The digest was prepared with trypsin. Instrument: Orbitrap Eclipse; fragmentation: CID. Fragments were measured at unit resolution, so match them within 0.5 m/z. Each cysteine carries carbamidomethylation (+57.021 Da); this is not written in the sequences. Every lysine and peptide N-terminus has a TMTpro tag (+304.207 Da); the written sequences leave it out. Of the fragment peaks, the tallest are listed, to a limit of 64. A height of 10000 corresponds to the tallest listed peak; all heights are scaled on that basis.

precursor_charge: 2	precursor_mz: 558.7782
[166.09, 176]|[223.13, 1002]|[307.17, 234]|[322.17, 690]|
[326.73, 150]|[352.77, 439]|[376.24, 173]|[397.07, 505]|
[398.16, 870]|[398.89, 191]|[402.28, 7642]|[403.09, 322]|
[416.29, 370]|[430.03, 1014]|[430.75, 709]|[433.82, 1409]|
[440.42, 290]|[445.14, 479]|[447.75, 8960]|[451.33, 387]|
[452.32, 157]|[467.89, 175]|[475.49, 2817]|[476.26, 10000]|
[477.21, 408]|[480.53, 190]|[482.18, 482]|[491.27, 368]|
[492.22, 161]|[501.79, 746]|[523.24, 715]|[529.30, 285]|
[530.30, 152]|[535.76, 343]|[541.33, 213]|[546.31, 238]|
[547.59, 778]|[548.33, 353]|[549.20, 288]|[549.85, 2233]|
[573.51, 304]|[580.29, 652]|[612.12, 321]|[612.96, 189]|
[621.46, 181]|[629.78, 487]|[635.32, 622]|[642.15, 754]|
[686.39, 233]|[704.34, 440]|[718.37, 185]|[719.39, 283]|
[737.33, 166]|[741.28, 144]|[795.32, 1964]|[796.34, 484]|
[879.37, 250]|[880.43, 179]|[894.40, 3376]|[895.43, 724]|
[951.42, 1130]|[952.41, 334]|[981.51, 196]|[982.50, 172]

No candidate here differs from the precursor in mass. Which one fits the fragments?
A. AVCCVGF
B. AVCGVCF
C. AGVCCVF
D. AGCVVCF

(A)
The b and y ions that match come to 12 for A, 8 for B, 4 for C and 4 for D.

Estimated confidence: 0.99
Identified fragments:
166.09 y1+
223.13 y2+
322.17 y3+
376.24 b1+
482.18 y4+
549.85 p-H2O++
635.32 b3+
642.15 y5+
795.32 b4+
796.34 b4+ 13C
894.40 b5+
895.43 b5+ 13C
951.42 b6+
952.41 b6+ 13C